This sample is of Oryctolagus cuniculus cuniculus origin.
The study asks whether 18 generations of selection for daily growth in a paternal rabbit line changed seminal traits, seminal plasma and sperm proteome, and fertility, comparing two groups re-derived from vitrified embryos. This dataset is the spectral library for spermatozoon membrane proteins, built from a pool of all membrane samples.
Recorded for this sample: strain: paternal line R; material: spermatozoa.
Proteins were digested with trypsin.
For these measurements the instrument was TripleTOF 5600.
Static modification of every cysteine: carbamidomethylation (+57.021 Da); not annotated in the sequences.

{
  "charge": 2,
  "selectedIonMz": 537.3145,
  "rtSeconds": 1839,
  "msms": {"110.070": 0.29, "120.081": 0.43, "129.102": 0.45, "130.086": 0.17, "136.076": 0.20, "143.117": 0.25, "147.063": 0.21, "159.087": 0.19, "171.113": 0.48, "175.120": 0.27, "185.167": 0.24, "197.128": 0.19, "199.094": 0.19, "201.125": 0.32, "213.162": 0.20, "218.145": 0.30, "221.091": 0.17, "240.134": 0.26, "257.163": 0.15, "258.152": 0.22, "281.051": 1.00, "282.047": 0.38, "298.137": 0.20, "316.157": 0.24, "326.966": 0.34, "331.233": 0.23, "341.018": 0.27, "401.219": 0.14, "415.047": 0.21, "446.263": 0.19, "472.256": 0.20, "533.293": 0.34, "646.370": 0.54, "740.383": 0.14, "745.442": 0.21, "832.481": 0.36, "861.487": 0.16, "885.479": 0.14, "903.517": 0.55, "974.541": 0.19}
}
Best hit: VAASVLSDIAK 0.99
Formula: C47H84N12O16
Intensity explained: 38%
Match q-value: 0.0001
Protein match: Sperm-associated antigen 6 (SPAG6, G1TKA8)
Protein positions: 186-196
Observed mass: 1072.614 Da
Peak labels:
331.233: y3
446.263: y4
533.293: y5
646.370: y6
745.442: y7
832.481: y8
903.517: y9
974.541: y10
171.113: b2
129.102: y1-H2O
130.086: y1-NH3
201.125: y2-NH3
143.117: a2